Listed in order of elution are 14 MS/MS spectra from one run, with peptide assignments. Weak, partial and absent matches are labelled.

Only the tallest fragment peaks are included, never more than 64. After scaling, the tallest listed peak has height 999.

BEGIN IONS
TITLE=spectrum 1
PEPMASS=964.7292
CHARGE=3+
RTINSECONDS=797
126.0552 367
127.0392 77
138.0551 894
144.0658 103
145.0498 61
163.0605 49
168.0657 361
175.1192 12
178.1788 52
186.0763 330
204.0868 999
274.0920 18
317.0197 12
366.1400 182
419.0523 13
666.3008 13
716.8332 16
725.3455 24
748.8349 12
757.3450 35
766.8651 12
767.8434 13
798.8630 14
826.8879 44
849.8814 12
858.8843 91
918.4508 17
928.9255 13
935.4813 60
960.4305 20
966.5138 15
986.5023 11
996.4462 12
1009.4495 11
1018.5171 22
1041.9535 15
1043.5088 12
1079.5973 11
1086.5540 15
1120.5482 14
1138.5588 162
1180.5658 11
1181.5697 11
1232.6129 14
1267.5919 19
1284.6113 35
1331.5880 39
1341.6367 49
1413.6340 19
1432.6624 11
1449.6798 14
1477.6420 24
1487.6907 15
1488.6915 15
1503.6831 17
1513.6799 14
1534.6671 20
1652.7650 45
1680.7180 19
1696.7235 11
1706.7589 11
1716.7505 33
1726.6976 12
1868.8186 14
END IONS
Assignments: none
Best hit: none found
Observed mass: 2891.166 Da

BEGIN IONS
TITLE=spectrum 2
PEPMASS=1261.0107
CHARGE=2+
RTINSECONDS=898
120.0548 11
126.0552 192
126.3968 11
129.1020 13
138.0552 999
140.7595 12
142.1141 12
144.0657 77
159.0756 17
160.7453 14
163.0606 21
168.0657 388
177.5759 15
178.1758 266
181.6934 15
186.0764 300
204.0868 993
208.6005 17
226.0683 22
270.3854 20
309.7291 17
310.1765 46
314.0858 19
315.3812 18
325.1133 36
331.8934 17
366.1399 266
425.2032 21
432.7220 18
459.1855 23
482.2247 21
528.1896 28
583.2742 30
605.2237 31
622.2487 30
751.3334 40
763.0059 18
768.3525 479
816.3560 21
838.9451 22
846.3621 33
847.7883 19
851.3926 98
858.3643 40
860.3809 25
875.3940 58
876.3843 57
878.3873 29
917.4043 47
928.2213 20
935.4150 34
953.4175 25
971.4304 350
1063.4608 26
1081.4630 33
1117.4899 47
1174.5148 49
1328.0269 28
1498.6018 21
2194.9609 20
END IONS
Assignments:
y2+ +YK: 310.1765
y3+ +D: 425.2032
y4+ +G: 482.2247
y5+ +T: 583.2742
b5+: 459.1855
b6+ +Y: 622.2487
y1-H2O+: 129.1020
b6-NH3+: 605.2237
HexNAc fragment oxonium: 138.0552
HexNAc fragment oxonium: 144.0657
HexNAc-2H2O oxonium: 168.0657
HexNAc-H2O oxonium: 186.0764
HexNAc oxonium: 204.0868
HexHexNAc oxonium: 366.1399
Hex2HexNAc oxonium: 528.1896
Y0+: 768.3525
Y1+: 971.4304
Y1+Fuc+: 1117.4899
Y2+: 1174.5148
int. TG: 159.0756
Best hit: NATGDYK carrying about 1753 Da of N-glycan of unsettled composition
ID confidence: high, 90%
Lower-ranked matches: none close
Observed mass: 2520.007 Da

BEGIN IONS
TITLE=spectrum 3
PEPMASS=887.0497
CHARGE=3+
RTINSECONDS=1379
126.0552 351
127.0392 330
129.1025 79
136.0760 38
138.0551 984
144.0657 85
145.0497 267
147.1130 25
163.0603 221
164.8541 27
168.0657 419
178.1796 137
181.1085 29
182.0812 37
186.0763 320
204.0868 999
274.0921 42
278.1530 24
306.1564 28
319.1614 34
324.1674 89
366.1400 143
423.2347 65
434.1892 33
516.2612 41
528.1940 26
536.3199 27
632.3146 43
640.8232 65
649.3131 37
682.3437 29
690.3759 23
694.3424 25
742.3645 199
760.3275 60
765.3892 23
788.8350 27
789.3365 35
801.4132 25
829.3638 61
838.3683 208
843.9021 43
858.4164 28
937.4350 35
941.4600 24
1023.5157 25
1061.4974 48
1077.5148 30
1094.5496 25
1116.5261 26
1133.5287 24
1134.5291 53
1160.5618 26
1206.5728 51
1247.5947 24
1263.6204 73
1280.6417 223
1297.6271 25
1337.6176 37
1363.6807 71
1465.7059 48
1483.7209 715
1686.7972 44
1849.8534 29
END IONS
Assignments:
y1+ +K: 147.1130
y2+ +M: 278.1530
y4+ +TH: 516.2612
y7+ +LND: 858.4164
y9+ +HV: 1094.5496
b3+ +VSH: 324.1674
b4+ +V: 423.2347
b5+ +L: 536.3199
b7+ +ND: 765.3892
b10+ +THM: 1134.5291
y1-H2O+: 129.1025
y9-NH3+: 1077.5148
b3-H2O+: 306.1564
b10-H2O+: 1116.5261
HexNAc fragment oxonium: 138.0551
HexNAc fragment oxonium: 144.0657
HexNAc-2H2O oxonium: 168.0657
HexNAc-H2O oxonium: 186.0763
HexNAc oxonium: 204.0868
HexHexNAc oxonium: 366.1400
Hex2HexNAc oxonium: 528.1940
Y0++: 640.8232
Y1++: 742.3645
Y2++: 843.9021
Y0+: 1280.6417
Y1+: 1483.7209
Y2+: 1686.7972
Best hit: VSHVLN(HexNAc2Hex6)DTHMK
ID confidence: high, 90%
Lower-ranked matches: none close
Bonds covered: 7 of 10
Observed mass: 2658.127 Da
Order not shown by the fragments: V1-S2, N6-D7, T8-H9

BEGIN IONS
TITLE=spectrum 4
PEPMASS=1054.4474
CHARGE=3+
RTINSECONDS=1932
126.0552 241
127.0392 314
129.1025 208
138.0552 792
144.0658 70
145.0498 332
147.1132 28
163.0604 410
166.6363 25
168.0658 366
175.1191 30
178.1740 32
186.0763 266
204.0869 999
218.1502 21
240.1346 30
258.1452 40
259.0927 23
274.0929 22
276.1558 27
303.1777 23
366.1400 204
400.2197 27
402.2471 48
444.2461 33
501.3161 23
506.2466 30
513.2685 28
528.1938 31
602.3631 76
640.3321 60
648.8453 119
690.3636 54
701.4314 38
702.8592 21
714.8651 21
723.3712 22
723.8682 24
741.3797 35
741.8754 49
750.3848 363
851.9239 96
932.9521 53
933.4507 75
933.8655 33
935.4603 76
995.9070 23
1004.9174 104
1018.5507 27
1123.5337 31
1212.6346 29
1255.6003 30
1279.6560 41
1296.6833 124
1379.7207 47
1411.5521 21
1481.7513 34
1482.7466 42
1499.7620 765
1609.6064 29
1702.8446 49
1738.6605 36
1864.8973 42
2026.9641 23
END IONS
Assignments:
y1+ +R: 175.1191
y2+ +Q: 303.1777
y3+ +V: 402.2471
y4+ +V: 501.3161
y5+ +T: 602.3631
y6+ +V: 701.4314
HexNAc fragment oxonium: 138.0552
HexNAc fragment oxonium: 144.0658
HexNAc-2H2O oxonium: 168.0658
HexNAc-H2O oxonium: 186.0763
HexNAc oxonium: 204.0869
HexHexNAc oxonium: 366.1400
Hex2HexNAc oxonium: 528.1938
Y0++: 648.8453
Y1++: 750.3848
Y2++: 851.9239
Y3++: 932.9521
Y0+: 1296.6833
Y1+: 1499.7620
Y2+: 1702.8446
Y3+: 1864.8973
Y4+: 2026.9641
Y3++ 13C: 933.4507
Best hit: WTGHN(HexNAc2Hex9)VTVVQR
ID confidence: high, 90%
Lower-ranked matches: none close
Bonds covered: 6 of 10
Observed mass: 3160.320 Da
Order not shown by the fragments: W1-N5

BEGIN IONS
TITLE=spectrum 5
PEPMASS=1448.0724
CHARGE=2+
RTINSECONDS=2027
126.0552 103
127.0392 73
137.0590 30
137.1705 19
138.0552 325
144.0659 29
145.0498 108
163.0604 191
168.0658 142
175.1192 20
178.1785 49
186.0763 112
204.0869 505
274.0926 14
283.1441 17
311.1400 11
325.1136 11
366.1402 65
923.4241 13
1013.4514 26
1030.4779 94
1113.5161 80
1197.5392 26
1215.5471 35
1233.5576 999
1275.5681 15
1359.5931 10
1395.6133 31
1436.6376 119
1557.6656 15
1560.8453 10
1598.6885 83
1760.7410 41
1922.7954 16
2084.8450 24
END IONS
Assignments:
y1+ +R: 175.1192
b2+ +YF: 311.1400
a2+: 283.1441
HexNAc fragment oxonium: 138.0552
HexNAc fragment oxonium: 144.0659
HexNAc-2H2O oxonium: 168.0658
HexNAc-H2O oxonium: 186.0763
HexNAc oxonium: 204.0869
HexHexNAc oxonium: 366.1402
Y0+: 1030.4779
Y1+: 1233.5576
Y2+: 1436.6376
Y3+: 1598.6885
Y4+: 1760.7410
Y5+: 1922.7954
Best hit: YFANC(cam)TVR with an N-glycan of about 1865 Da, composition not settled
ID confidence: high, 90%
Lower-ranked matches: none close
Observed mass: 2894.130 Da

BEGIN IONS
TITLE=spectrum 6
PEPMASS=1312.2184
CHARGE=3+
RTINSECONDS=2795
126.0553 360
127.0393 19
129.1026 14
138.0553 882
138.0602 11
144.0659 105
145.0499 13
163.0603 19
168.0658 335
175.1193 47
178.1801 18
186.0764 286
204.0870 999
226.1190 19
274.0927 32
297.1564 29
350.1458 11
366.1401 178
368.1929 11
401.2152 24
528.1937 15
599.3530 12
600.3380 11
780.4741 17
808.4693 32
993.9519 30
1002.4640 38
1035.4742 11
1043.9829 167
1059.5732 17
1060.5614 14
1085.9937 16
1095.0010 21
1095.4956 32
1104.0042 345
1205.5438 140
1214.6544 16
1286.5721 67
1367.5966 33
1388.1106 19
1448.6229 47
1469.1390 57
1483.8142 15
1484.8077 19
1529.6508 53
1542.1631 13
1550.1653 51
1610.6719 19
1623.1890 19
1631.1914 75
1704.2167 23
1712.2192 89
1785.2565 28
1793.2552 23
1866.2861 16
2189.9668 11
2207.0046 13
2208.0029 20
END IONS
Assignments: none
Best hit: unassigned
Observed mass: 3933.633 Da

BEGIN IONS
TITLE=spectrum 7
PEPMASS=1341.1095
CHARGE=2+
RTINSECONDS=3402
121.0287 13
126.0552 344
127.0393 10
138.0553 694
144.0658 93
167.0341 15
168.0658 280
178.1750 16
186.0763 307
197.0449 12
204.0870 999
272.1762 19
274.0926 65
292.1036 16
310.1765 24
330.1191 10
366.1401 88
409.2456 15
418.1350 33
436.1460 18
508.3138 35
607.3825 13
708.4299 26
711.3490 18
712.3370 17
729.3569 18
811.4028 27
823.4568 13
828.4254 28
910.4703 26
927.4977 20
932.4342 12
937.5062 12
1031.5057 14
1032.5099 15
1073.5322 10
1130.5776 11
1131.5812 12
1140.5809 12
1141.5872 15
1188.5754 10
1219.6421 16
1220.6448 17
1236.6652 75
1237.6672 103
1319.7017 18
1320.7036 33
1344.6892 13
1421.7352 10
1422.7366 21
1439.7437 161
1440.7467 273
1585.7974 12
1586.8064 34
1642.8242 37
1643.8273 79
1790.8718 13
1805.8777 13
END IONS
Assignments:
y2+ +YK: 310.1765
y3+ +V: 409.2456
y4+ +V: 508.3138
y5+ +V: 607.3825
y6+ +T: 708.4299
y7+ +D: 823.4568
y8+ +N: 937.5062
b6+: 729.3569
b7+ +V: 828.4254
b8+ +V: 927.4977
b6-H2O+: 711.3490
b6-NH3+: 712.3370
b7-NH3+: 811.4028
b8-NH3+: 910.4703
b9-NH3+: 1073.5322
a2+: 272.1762
HexNAc fragment oxonium: 138.0553
HexNAc fragment oxonium: 144.0658
HexNAc-2H2O oxonium: 168.0658
HexNAc-H2O oxonium: 186.0763
HexNAc oxonium: 204.0870
HexHexNAc oxonium: 366.1401
Y0+: 1236.6652
Y1+: 1439.7437
Y1+Fuc+: 1585.7974
Y2+: 1642.8242
Y0+ 13C: 1237.6672
Y1+ 13C: 1440.7467
Best hit: WINDTVVVYK, glycosylated (about 1445 Da of glycan, composition uncertain)
ID confidence: high, 90%
Lower-ranked matches: none close
Observed mass: 2680.204 Da

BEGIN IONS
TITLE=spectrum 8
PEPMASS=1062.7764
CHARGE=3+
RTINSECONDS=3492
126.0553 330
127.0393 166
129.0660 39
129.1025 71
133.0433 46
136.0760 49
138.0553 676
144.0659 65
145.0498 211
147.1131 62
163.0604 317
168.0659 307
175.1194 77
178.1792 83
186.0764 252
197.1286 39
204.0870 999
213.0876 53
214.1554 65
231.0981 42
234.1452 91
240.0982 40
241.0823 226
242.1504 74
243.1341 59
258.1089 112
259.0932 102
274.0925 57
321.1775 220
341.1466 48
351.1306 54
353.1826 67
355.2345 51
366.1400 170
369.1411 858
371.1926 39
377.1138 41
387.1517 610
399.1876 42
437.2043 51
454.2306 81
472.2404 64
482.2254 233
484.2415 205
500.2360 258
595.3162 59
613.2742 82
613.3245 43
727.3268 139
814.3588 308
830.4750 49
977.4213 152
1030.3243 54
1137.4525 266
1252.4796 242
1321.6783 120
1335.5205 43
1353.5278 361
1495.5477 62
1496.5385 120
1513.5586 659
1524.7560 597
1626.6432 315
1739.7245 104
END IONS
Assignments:
y1+ +R: 175.1194
y7+: 830.4750
y10-NH3++: 595.3162
HexNAc fragment oxonium: 138.0553
HexNAc fragment oxonium: 144.0659
HexNAc-2H2O oxonium: 168.0659
HexNAc-H2O oxonium: 186.0764
HexNAc oxonium: 204.0870
HexHexNAc oxonium: 366.1400
Y0+: 1321.6783
Y1+: 1524.7560
Imm-Y: 136.0760
Best hit: DVNYTQIVVDR plus an N-glycan near 1865 Da; its composition is open
ID confidence: high, 90%
Lower-ranked matches: none close
Observed mass: 3185.307 Da

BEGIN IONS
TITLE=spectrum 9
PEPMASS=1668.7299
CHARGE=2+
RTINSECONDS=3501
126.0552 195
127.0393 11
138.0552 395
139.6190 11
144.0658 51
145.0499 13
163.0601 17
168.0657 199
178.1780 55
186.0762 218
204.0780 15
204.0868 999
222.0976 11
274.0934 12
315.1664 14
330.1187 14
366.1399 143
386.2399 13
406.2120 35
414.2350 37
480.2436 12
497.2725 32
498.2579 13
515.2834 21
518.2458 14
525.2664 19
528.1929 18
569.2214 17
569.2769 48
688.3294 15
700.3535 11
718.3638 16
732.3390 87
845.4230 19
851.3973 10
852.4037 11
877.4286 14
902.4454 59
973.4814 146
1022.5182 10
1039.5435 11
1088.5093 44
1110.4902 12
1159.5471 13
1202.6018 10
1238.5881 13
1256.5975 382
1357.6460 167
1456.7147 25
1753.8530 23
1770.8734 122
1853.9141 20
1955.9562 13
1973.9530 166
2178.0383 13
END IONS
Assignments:
y3+ +C(cam)VK: 406.2120
y4+ +Y: 569.2769
y5+ +Y: 732.3390
y6+ +I: 845.4230
y7+ +G: 902.4454
y8+ +A: 973.4814
y9+ +D: 1088.5093
y10+ +A: 1159.5471
y11+ +P: 1256.5975
y12+ +T: 1357.6460
y13+ +V: 1456.7147
b3+ +ISN: 315.1664
b4+ +V: 414.2350
b5+ +T: 515.2834
b11+: 1039.5435
b12+ +Y: 1202.6018
y11-H2O+: 1238.5881
b5-H2O+: 497.2725
b5-NH3+: 498.2579
b9-NH3+: 852.4037
b11-NH3+: 1022.5182
a4+: 386.2399
HexNAc fragment oxonium: 138.0552
HexNAc fragment oxonium: 144.0658
HexNAc-2H2O oxonium: 168.0657
HexNAc-H2O oxonium: 186.0762
HexNAc oxonium: 204.0868
HexHexNAc oxonium: 366.1399
Hex2HexNAc oxonium: 528.1929
Y0+: 1770.8734
Y1+: 1973.9530
int. PADAGI: 525.2664
Best hit: ISNVTPADAGIYYC(cam)VK with an N-glycan of about 1566 Da, composition not settled
ID confidence: high, 90%
Lower-ranked matches: none close
Observed mass: 3335.445 Da

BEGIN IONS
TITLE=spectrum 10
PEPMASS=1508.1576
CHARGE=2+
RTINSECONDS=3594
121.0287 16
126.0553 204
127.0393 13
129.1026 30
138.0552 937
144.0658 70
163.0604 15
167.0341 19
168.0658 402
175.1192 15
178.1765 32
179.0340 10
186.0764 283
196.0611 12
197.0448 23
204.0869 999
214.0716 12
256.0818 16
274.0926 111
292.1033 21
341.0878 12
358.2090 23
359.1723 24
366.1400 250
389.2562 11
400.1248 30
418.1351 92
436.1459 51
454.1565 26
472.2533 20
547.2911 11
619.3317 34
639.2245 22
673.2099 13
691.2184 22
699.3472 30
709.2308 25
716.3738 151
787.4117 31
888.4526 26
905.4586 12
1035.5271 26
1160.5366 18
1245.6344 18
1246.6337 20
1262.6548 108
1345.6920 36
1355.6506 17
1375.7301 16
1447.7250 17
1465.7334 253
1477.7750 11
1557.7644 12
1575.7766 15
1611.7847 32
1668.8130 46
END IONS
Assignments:
y3+ +PNK: 358.2090
y4+ +N: 472.2533
y6+ +PF: 716.3738
y7+ +A: 787.4117
y8+ +T: 888.4526
y9+ +F: 1035.5271
b5+: 547.2911
b8+ +PFN: 905.4586
y1-H2O+: 129.1026
y6-NH3+: 699.3472
HexNAc fragment oxonium: 138.0552
HexNAc fragment oxonium: 144.0658
HexNAc-2H2O oxonium: 168.0658
HexNAc-H2O oxonium: 186.0764
HexNAc oxonium: 204.0869
HexHexNAc oxonium: 366.1400
Y0+: 1262.6548
Y1+: 1465.7334
Y1+Fuc+: 1611.7847
Y2+: 1668.8130
int. PFN: 359.1723
Best hit: INFTAPFNPNK carrying about 1753 Da of N-glycan of unsettled composition
ID confidence: high, 90%
Lower-ranked matches: none close
Observed mass: 3014.301 Da

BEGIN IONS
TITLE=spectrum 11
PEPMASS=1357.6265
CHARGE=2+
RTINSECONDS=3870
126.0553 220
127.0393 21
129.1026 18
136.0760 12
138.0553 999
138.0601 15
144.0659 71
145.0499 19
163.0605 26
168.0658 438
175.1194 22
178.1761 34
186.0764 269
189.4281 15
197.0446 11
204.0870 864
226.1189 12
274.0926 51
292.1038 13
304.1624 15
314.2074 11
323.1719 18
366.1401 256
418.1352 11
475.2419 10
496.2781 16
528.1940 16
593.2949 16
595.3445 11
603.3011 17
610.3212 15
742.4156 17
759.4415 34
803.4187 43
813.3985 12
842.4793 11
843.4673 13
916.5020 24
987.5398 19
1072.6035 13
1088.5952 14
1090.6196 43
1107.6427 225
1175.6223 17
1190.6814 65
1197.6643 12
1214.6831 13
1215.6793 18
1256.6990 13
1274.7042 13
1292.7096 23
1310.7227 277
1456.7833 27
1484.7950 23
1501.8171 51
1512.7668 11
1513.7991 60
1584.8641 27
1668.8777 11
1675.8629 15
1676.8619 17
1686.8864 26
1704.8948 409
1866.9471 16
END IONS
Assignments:
y4+: 496.2781
y5+ +N: 610.3212
b3+ +VLT: 314.2074
b7+: 759.4415
y1-H2O+: 129.1026
y5-NH3+: 593.2949
b6-NH3+: 595.3445
b7-NH3+: 742.4156
b8-H2O+: 842.4793
b8-NH3+: 843.4673
HexNAc fragment oxonium: 138.0553
HexNAc fragment oxonium: 144.0659
HexNAc-2H2O oxonium: 168.0658
HexNAc-H2O oxonium: 186.0764
HexNAc oxonium: 204.0870
HexHexNAc oxonium: 366.1401
Hex2HexNAc oxonium: 528.1940
Y0+: 1107.6427
Y1+: 1310.7227
Y1+Fuc+: 1456.7833
Y2+: 1513.7991
Y3+: 1675.8629
Y3+ 13C: 1676.8619
Best hit: VLTLANFTTK, glycosylated (about 1607 Da of glycan, composition uncertain)
ID confidence: high, 90%
Lower-ranked matches: none close
Observed mass: 2713.238 Da

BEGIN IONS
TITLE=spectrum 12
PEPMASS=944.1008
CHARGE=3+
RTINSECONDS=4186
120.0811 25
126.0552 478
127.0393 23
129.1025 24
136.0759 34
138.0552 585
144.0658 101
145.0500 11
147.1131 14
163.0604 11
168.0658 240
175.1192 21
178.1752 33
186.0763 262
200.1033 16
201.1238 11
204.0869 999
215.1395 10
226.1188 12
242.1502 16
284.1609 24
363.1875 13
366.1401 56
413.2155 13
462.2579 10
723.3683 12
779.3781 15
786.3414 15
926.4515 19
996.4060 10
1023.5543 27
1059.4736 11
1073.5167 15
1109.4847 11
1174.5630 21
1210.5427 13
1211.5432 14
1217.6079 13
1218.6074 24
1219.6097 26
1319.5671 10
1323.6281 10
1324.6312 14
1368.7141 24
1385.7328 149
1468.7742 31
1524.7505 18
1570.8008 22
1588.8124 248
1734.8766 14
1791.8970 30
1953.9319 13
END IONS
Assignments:
y1+ +K: 147.1131
y3+ +SE: 363.1875
y4+ +V: 462.2579
y6+ +FN: 723.3683
b2+ +LS: 201.1238
b9+: 1023.5543
y1-H2O+: 129.1025
b3-H2O+: 284.1609
HexNAc fragment oxonium: 138.0552
HexNAc fragment oxonium: 144.0658
HexNAc-2H2O oxonium: 168.0658
HexNAc-H2O oxonium: 186.0763
HexNAc oxonium: 204.0869
HexHexNAc oxonium: 366.1401
Y0+: 1385.7328
Y1+: 1588.8124
Y1+Fuc+: 1734.8766
Y2+: 1791.8970
Y3+: 1953.9319
int. TL: 215.1395
Imm-F: 120.0811
Best hit: LSTLTFFNVSEK, glycosylated (about 1445 Da of glycan, composition uncertain)
ID confidence: high, 90%
Lower-ranked matches: none close
Observed mass: 2829.281 Da

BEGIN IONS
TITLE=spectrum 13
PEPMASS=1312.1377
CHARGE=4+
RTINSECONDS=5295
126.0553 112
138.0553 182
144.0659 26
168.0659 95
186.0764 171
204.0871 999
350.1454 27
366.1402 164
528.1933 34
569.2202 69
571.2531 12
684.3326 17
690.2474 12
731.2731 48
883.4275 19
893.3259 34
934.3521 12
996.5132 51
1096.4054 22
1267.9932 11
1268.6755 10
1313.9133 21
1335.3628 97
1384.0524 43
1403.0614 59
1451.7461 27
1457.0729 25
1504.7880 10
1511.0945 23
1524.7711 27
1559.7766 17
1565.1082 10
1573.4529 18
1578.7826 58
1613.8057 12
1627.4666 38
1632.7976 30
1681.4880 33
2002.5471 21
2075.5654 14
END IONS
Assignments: none
Best hit: none found
Observed mass: 5244.522 Da

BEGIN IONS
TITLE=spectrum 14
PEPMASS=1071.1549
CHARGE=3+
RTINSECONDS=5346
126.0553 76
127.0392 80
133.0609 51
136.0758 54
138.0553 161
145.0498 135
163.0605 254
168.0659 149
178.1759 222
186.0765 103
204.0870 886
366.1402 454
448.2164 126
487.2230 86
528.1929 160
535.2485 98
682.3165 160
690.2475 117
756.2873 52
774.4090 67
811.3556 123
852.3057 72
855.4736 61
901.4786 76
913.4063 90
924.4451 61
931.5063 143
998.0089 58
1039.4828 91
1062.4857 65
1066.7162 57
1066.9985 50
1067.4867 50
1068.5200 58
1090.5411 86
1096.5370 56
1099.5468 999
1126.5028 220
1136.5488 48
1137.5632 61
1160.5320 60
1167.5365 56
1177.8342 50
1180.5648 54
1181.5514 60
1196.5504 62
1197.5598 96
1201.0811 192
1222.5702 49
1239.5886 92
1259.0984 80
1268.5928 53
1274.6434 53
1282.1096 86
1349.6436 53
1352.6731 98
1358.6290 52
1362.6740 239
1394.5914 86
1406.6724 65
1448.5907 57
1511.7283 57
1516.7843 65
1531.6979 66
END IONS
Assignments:
y4+: 448.2164
y5+ +S: 535.2485
y6+ +F: 682.3165
y7+ +E: 811.3556
y8+ +L: 924.4451
y10+ +SD: 1126.5028
y11+ +L: 1239.5886
y12+ +L: 1352.6731
y11-NH3+: 1222.5702
HexNAc fragment oxonium: 138.0553
HexNAc-2H2O oxonium: 168.0659
HexNAc-H2O oxonium: 186.0765
HexNAc oxonium: 204.0870
HexHexNAc oxonium: 366.1402
Hex2HexNAc oxonium: 528.1929
Y0++: 998.0089
Y1++: 1099.5468
Y2++: 1201.0811
Y3++: 1282.1096
Best hit: TNNISILLSDLEFSDTGR with an N-glycan of about 1216 Da, composition not settled
ID confidence: high, 90%
Lower-ranked matches: none close
Observed mass: 3210.443 Da

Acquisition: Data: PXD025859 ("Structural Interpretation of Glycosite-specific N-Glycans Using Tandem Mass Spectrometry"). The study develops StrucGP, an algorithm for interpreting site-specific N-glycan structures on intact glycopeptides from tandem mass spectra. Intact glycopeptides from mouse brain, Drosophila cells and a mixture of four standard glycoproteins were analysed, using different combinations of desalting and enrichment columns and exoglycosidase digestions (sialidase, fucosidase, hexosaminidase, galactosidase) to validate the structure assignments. Sample details: organism: Mus musculus; material: brain; treatment: untreated; extract: MAX glycopeptide enrichment. The proteins underwent trypsin digestion. Fragmentation by HCD; spectra measured on Orbitrap Fusion Lumos.